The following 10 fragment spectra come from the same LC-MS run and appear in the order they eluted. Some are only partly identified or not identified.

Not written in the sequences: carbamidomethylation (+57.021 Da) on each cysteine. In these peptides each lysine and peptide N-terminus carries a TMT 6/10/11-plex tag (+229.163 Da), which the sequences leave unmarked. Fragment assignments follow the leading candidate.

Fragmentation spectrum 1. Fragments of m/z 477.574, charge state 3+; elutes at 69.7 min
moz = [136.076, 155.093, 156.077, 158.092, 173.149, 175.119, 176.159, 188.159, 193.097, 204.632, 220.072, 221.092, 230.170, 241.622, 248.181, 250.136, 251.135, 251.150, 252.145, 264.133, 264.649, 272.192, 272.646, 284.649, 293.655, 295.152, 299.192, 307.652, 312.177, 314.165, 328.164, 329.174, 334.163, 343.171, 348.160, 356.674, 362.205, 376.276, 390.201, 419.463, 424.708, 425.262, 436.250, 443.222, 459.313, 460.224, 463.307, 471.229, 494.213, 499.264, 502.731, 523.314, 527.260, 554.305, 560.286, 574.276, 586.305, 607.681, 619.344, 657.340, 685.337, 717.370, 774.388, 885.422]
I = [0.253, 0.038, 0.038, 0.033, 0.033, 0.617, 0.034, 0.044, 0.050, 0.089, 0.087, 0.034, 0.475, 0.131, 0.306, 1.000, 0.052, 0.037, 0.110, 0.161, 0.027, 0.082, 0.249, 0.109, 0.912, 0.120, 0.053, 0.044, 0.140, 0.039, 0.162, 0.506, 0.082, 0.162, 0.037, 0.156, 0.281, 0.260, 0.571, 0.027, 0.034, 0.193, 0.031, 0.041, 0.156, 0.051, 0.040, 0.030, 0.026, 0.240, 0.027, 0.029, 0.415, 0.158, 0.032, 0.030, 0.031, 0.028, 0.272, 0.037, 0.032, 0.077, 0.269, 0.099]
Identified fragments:
175.12  y1+ +R
312.18  y2+ +H
425.26  y3+ +L
554.31  y4+ +E
717.37  y5+ +Y
774.39  y6+ +G
390.20  b1+ +C
527.26  b2+ +H
264.13  b2++
328.16  b3++ +Q
356.67  b4++ +G
502.73  b6++ +YE
158.09  y1-NH3+
295.15  y2-NH3+
885.42  y7-NH3+
348.16  b4-NH3++
494.21  b6-NH3++
362.21  a1+
499.26  a2+
471.23  prec-NH3+++
193.10  int GY-CO
221.09  int GY
251.15  int LH
136.08  imm. Y
230.17  tag ion
Top candidate: CHQGYELHR selected as M+2
Reliability: near certain, 99%
Not ruled out: none
Calculated mass: 1427.6931 Da
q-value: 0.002
From protein: EGF-containing fibulin-like extracellular matrix protein 2 (EFEMP2, O95967)

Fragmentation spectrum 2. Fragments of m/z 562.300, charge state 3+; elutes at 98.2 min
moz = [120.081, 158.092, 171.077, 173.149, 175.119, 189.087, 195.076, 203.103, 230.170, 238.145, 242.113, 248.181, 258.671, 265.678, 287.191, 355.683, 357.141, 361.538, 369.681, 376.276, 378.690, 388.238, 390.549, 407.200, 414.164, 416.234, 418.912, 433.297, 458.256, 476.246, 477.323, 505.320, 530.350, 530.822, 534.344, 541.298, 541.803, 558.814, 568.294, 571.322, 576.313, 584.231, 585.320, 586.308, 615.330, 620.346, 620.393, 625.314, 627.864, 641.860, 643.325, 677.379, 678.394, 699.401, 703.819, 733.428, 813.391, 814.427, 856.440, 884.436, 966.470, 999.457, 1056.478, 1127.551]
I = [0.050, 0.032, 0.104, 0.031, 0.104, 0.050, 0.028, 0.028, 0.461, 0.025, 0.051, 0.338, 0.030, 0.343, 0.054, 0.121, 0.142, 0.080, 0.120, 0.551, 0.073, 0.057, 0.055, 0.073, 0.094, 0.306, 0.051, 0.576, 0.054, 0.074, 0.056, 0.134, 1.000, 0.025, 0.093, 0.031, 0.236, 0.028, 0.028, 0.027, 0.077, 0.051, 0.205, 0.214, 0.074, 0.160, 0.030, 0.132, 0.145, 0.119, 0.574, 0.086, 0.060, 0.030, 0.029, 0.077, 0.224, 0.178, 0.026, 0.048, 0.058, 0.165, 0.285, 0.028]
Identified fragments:
376.28  y1+ +K
433.30  y2+ +G
530.35  y3+ +P
265.68  y3++
287.19  b1+ +G
416.23  b2+ +E
586.31  b4+ +P(ox)G
643.33  b5+ +G
813.39  b7+ +P(ox)G
884.44  b8+ +A
999.46  b9+ +D
1056.48  b10+ +G
541.30  y10-H2O++
568.29  b4-H2O+
625.31  b5-H2O+
388.24  a2+
615.33  a5+
856.44  a8+
171.08  int P(ox)G
242.11  int P(ox)GA
357.14  int EP(ox)GG
414.16  int P(ox)GADG
230.17  tag ion
Top candidate: GEP(ox)GGP(ox)GADGVPGK
Reliability: likely, 75%
Not ruled out: none

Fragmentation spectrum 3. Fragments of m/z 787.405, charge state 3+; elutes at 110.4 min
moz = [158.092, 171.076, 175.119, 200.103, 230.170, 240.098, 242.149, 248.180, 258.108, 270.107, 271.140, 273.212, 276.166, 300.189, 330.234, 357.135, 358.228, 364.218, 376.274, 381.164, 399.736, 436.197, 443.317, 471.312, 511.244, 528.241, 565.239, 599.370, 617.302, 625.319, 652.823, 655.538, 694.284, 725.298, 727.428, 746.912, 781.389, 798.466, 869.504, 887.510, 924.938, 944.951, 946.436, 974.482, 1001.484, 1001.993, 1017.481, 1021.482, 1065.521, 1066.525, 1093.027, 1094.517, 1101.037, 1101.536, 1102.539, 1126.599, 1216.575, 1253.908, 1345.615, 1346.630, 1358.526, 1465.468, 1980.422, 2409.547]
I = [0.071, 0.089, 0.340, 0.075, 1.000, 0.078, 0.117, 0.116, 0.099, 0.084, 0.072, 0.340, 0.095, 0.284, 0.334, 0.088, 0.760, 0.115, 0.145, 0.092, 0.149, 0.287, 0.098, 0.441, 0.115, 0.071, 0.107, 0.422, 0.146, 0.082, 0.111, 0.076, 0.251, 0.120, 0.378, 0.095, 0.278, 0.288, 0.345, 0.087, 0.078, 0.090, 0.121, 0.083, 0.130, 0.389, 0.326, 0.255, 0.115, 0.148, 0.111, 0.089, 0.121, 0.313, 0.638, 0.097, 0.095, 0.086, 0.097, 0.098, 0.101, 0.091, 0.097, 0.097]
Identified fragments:
175.12  y1+ +R
276.17  y2+ +T
436.20  y3+ +C
565.24  y4+ +E
694.28  y5+ +E
617.30  y10++
944.95  y16++
1001.48  y17++ +L
358.23  b1+ +Q
471.31  b2+ +L
599.37  b3+ +Q
727.43  b4+ +Q
798.47  b5+ +A
869.50  b6+ +A
1126.60  b8+ +QE
158.09  y1-NH3+
946.44  y7-NH3+
1017.48  y8-NH3+
1216.58  y10-NH3+
1345.62  y11-NH3+
330.23  a1+
443.32  a2+
781.39  prec-NH3+++
200.10  int QA
240.10  int QE-H2O
242.15  int LQ
258.11  int QE
271.14  int QAA
230.17  tag ion
1001.99  y17++ iso1
1346.63  y11-NH3+ iso1
Top candidate: QLQQAAQEQAALREECTR selected as M+1
Reliability: near certain, 99%
Not ruled out: none
Calculated mass: 2358.1913 Da
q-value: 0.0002
From protein: Pericentrin (PCNT, O95613)

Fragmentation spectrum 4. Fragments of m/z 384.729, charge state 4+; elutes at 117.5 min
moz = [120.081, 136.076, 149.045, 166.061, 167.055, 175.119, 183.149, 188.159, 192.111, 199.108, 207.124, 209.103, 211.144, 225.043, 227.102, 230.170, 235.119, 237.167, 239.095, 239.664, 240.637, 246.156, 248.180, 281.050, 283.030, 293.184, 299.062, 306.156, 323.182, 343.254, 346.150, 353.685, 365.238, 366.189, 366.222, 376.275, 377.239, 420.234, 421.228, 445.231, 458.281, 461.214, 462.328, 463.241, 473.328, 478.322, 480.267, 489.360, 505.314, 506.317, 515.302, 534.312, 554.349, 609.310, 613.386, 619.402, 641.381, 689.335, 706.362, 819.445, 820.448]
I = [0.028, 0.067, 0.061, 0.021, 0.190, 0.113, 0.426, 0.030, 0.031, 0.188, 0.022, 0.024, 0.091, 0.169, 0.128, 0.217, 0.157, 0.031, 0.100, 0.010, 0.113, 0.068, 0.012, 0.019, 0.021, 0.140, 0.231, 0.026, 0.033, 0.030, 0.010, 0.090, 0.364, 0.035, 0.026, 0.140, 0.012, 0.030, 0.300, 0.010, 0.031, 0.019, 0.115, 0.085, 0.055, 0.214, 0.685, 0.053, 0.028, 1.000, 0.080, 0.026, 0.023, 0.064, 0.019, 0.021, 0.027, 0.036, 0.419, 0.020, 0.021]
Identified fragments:
175.12  y1+ +R
246.16  y2+ +A
192.11  y3++ +H
480.27  y4+ +P
240.64  y4++
609.31  y5+ +E
706.36  y6+ +P
353.69  y6++
819.45  y7+ +L
343.25  b1+ +I
506.32  b2+ +Y
619.40  b3+ +I
366.19  y3-NH3+
463.24  y4-NH3+
689.34  y6-NH3+
478.32  a2+
183.15  int IP-CO
199.11  int PE-CO
207.12  int PH-CO
209.10  int HA
211.14  int IP
227.10  int PE
235.12  int PH
306.16  int PHA
461.21  int PEPH
136.08  imm. Y
230.17  tag ion
820.45  y7+ iso1
Top candidate: IYIPLPEPHAR selected as M+1
Reliability: near certain, 99%
Not ruled out: none
Calculated mass: 1533.8870 Da
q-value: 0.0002
From protein: Vacuolar protein sorting-associated protein 4B (VPS4B, O75351)

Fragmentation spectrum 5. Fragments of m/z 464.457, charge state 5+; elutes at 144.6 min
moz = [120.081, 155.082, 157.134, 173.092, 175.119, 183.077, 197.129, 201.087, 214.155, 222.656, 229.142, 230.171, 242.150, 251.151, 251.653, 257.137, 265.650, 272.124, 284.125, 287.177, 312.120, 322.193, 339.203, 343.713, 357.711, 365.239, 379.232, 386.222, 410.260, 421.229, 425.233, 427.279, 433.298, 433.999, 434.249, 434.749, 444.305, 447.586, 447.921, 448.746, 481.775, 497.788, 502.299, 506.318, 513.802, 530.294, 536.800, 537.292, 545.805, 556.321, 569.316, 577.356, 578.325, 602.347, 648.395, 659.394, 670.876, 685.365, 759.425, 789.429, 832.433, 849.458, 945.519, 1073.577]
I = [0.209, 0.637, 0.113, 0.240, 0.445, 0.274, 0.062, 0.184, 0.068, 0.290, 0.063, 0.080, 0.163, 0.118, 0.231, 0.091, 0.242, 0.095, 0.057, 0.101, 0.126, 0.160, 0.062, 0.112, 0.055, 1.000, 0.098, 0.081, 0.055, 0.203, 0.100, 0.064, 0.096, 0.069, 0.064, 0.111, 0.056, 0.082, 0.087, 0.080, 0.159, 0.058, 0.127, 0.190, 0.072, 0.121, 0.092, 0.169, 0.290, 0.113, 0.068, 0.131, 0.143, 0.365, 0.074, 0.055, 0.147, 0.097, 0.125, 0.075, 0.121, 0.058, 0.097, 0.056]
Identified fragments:
175.12  y1+ +R
444.31  y3+ +LR
222.66  y3++
287.18  y4++ +E
849.46  y6+ +FE
425.23  y6++
481.78  y7++ +L
545.81  y8++ +Q
602.35  y9++ +L
670.88  y10++ +H
447.59  y10+++
427.28  y3-NH3+
556.32  y4-NH3+
685.37  y5-NH3+
832.43  y6-NH3+
945.52  y7-NH3+
1073.58  y8-NH3+
536.80  y8-H2O++
537.29  y8-NH3++
272.12  int AEA
502.30  int LQLF
120.08  imm. F
230.17  tag ion
447.92  y10+++ iso1
Top candidate: EAEAAIYHLQLFEELRR selected as M+1
Reliability: near certain, 99%
Not ruled out: none
Calculated mass: 2316.2429 Da
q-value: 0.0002
From protein: Pyruvate kinase PKM (PKM, P14618)

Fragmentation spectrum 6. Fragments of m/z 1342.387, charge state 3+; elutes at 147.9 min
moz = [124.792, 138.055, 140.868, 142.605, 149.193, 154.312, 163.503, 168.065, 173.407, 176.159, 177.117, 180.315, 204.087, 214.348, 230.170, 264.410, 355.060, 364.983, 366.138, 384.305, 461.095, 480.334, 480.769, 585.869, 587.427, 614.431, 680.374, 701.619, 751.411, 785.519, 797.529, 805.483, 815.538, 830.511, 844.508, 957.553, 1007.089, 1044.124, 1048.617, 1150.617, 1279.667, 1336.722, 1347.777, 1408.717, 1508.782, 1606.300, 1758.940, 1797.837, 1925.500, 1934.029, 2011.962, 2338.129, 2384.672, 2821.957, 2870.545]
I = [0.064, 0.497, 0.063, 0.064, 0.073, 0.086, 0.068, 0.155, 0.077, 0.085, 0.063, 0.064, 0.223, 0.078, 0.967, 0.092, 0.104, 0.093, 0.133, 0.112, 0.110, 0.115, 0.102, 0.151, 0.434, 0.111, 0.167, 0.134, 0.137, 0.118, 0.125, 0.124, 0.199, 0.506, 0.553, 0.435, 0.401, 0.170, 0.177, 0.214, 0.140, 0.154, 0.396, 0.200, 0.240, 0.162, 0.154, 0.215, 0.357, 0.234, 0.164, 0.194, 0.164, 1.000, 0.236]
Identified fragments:
680.37  y6+
751.41  y7+ +A
1150.62  y11+
1279.67  y12+ +E
1508.78  y15+ +TGA
1797.84  y17+ +EC
2011.96  y19+ +TI
587.43  b1+ +K
815.54  b3+ +VE
585.87  b7++
844.51  b9++ +CK
957.55  b11++ +PE
1007.09  b12++ +V
1925.50  b30++
797.53  b3-H2O+
1048.62  b13-H2O++
230.17  tag ion
Top candidate: KVEGQLGCKPEVTIECTGAEASIQAGIYATR selected as M+1
Reliability: very likely, 90%
Not ruled out: none
Calculated mass: 4023.1378 Da
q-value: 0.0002
From protein: Sorbitol dehydrogenase (SORD, Q00796)

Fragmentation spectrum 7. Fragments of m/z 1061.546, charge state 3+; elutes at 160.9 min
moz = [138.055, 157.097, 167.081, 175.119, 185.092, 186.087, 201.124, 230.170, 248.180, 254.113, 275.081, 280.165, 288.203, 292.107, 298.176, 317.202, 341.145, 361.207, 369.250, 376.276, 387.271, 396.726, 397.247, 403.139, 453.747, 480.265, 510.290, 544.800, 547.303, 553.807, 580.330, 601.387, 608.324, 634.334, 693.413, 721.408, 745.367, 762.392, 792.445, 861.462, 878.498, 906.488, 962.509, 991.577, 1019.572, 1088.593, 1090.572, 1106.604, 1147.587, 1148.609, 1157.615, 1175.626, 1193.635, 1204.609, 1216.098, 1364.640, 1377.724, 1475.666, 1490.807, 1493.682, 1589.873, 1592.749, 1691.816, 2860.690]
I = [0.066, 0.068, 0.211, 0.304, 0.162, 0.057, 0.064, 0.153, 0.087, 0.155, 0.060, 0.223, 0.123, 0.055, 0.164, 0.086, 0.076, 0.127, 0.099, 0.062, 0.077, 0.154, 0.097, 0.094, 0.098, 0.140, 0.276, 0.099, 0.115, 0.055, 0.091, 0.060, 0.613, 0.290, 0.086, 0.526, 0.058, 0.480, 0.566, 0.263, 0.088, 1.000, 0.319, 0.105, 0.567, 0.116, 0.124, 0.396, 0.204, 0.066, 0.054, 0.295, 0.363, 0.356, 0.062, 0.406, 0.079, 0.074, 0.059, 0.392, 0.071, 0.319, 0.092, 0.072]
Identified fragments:
175.12  y1+ +R
288.20  y2+ +I
387.27  y3+ +V
547.30  y4+ +C
634.33  y5+ +S
762.39  y6+ +Q
861.46  y7+ +V
962.51  y8+ +T
1090.57  y9+ +Q
1147.59  y10+ +G
1204.61  y11+ +G
1364.64  y12+ +C
1493.68  y13+ +E
1592.75  y14+ +V
1691.82  y15+ +V
317.20  b1+ +S
480.27  b2+ +Y
608.32  b3+ +Q
721.41  b4+ +L
792.45  b5+ +A
906.49  b6+ +N
1019.57  b7+ +I
1106.60  b8+ +S
1193.64  b9+ +S
1377.72  b11+ +PS
1490.81  b12+ +L
1589.87  b13+ +V
745.37  y6-NH3+
1475.67  y13-H2O+
1088.59  b8-H2O+
1175.63  b9-H2O+
580.33  a3+
693.41  a4+
878.50  a6+
991.58  a7+
157.10  int SP-CO
167.08  int SP-H2O
185.09  int SP
186.09  int AN
201.12  int IS
275.08  int CGG
280.17  int PSL-H2O
298.18  int PSL
397.25  int PSLV
403.14  int CGGQ
230.17  tag ion
Top candidate: SYQLANISSPSLVVECGGQTVQSCVIR selected as M+1
Reliability: near certain, 99%
Not ruled out: none
Calculated mass: 3180.6110 Da
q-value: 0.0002
From protein: Dysferlin (DYSF, O75923)

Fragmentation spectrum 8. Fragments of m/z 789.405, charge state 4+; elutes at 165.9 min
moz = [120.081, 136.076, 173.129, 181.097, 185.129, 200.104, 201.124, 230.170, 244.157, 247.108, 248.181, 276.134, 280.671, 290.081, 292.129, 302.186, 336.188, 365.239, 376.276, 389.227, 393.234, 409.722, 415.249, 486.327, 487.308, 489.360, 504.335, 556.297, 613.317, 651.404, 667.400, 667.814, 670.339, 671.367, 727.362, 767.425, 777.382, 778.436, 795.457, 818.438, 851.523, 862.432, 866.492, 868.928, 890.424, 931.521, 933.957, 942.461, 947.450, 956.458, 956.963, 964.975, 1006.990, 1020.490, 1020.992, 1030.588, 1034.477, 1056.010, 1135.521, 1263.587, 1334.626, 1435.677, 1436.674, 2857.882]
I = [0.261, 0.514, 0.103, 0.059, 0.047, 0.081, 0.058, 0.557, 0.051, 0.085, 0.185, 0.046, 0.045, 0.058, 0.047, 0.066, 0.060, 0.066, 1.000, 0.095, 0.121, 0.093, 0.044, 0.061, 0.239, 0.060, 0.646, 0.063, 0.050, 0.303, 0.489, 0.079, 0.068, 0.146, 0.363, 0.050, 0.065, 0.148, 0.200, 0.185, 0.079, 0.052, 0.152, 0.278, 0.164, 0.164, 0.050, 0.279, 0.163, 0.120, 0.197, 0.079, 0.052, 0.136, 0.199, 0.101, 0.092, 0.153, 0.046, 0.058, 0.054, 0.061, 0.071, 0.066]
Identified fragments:
376.28  y1+ +K
504.34  y2+ +Q
667.40  y3+ +Y
795.46  y4+ +Q
866.49  y5+ +A
393.23  b1+ +Y
556.30  b2+ +Y
613.32  b3+ +G
670.34  b4+ +G
727.36  b5+ +G
890.42  b6+ +Y
947.45  b7+ +G
1034.48  b8+ +S
1135.52  b9+ +T
1263.59  b10+ +Q
1334.63  b11+ +A
1435.68  b12+ +T
486.33  y2-H2O+
487.31  y2-NH3+
244.16  y2-NH3++
778.44  y4-NH3+
365.24  a1+
862.43  a6+
185.13  int AL
200.10  int QA
276.13  int FQ
292.13  int QY
120.08  imm. F
136.08  imm. Y
230.17  tag ion
1436.67  b12+ iso1
Top candidate: YYGGGYGSTQATFM(ox)VFQALAQYQK selected as M+1
Reliability: very likely, 90%
Not ruled out: none
Calculated mass: 3152.5683 Da
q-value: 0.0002

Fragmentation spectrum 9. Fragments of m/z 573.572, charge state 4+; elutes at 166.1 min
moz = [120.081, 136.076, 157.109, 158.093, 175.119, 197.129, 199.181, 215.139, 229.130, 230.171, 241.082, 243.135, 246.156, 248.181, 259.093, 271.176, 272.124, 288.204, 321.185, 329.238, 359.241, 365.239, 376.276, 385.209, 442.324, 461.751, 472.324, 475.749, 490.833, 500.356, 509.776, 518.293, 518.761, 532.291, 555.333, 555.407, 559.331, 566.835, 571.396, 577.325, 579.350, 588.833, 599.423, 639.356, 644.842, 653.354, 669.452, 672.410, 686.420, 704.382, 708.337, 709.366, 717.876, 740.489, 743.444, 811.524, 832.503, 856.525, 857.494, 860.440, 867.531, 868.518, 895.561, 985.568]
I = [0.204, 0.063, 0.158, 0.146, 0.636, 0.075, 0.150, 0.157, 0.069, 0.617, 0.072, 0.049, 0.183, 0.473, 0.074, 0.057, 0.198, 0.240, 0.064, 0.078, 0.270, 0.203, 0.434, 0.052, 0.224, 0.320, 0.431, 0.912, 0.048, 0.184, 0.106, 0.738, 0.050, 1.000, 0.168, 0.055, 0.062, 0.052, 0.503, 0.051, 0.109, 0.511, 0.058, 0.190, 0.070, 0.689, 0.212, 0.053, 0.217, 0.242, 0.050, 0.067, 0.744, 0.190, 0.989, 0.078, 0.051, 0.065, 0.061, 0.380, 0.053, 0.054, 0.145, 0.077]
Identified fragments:
175.12  y1+ +R
246.16  y2+ +A
359.24  y3+ +L
472.32  y4+ +L
571.40  y5+ +V
686.42  y6+ +D
743.44  y7+ +G
856.53  y8+ +I
985.57  y9+ +E
475.75  b6++
532.29  b7++ +L
588.83  b8++ +I
653.35  b9++ +E
717.88  b10++ +E
860.44  b13++ +IGD
157.11  y1-H2O+
158.09  y1-NH3+
229.13  y2-NH3+
385.21  b5-H2O++
644.84  b9-NH3++
709.37  b10-NH3++
215.14  int IE-CO
241.08  int EE-H2O
243.14  int IE
259.09  int EE
272.12  int GDV
136.08  imm. Y
230.17  tag ion
Top candidate: RQESGYLIEEIGDVLLAR selected as M+1
Reliability: near certain, 99%
Not ruled out: none
Calculated mass: 2289.2532 Da
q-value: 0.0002
From protein: Rho guanine nucleotide exchange factor 1 (ARHGEF1, Q92888)

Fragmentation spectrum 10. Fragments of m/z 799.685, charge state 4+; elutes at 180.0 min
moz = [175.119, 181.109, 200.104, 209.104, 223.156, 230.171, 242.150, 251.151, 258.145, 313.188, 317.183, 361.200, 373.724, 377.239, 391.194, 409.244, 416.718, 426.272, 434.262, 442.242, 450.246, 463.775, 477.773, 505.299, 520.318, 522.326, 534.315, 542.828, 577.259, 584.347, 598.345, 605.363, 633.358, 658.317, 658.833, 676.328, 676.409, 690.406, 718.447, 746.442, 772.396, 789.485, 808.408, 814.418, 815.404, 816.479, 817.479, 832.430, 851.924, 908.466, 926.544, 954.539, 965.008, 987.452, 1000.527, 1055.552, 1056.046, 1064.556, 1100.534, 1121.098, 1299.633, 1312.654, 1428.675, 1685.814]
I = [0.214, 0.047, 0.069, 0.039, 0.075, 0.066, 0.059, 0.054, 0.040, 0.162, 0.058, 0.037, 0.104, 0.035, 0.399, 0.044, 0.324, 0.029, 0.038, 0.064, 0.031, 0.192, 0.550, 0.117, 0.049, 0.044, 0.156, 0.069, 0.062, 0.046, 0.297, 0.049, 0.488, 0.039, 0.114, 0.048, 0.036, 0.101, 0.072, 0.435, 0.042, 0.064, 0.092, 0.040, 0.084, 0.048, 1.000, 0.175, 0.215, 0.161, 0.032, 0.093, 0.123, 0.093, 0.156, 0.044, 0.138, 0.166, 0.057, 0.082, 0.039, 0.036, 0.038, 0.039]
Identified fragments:
175.12  y1+ +R
391.19  y3+ +SE
577.26  y5+ +AD
832.43  y7+ +VR
416.72  y7++
658.83  y12++
808.41  y15++ +GIE
851.92  y16++ +S
908.47  y17++ +I
965.01  y18++ +L
1000.53  y19++ +A
1064.56  y20++ +Q
1121.10  y21++ +I
377.24  b1+ +F
434.26  b2+ +G
505.30  b3+ +A
633.36  b4+ +Q
746.44  b5+ +L
817.48  b6+ +A
954.54  b7+ +H
477.77  b7++
534.32  b8++ +I
598.35  b9++ +Q
690.41  b11++ +AL
814.42  y7-H2O+
815.40  y7-NH3+
987.45  y9-NH3+
1100.53  y10-NH3+
1299.63  y12-NH3+
1428.68  y13-NH3+
1685.81  y16-NH3+
1055.55  y20-H2O++
1056.05  y20-NH3++
605.36  a4+
718.45  a5+
789.49  a6+
926.54  a7+
181.11  int AH-CO
200.10  int AQ
209.10  int AH
223.16  int HI-CO
242.15  int QL
251.15  int HI
258.15  int ISG
313.19  int AQL
426.27  int IQAL
442.24  int DVRA
450.25  int QLAH
230.17  tag ion
Top candidate: FGAQLAHIQALISGIEAQLGDVRADSER selected as M+1
Reliability: near certain, 99%
Not ruled out: none
Calculated mass: 3193.7047 Da
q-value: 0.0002
From protein: Keratin, type I cytoskeletal 19 (KRT19, P08727)

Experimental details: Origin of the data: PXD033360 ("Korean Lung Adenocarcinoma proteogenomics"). Sample origin: Homo sapiens. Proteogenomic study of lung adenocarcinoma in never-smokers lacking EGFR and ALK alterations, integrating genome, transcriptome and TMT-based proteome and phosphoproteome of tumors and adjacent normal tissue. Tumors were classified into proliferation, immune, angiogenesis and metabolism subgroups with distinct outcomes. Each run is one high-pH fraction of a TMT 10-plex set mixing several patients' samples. The sample: material: lung tissue; clinical group: never-smoker lung adenocarcinoma without EGFR or ALK alteration; extract: tryptic peptides, high-pH reversed-phase fraction, global proteome; fraction: 23. Protease: trypsin. Which instrument and fragmentation? Q Exactive and HCD.